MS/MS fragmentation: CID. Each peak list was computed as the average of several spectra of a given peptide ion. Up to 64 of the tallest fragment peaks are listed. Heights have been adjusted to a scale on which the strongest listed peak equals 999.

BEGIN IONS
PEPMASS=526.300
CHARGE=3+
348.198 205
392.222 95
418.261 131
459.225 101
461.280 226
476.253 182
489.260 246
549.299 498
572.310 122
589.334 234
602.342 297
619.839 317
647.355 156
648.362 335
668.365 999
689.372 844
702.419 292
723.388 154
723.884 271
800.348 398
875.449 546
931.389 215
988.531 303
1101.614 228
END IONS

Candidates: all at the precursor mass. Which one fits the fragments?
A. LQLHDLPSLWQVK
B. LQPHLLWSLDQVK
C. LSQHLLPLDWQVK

B = LQPHLLWSLDQVK.

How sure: 99%
Interpreted peaks: {"y11++": 668.365, "y6+": 689.372, "y7+": 875.449, "y10++": 619.839, "y8+": 988.531, "y5+": 602.342, "b6+": 702.419, "y12-NH3++": 723.884, "y4+": 489.260, "b5+": 589.334, "y9+": 1101.614, "int PHLL": 461.280, "int PHL": 348.198, "b4+": 476.253, "int PHLLW": 647.355, "y12-H2O++": 723.388, "b5-NH3+": 572.310, "b4-NH3+": 459.225}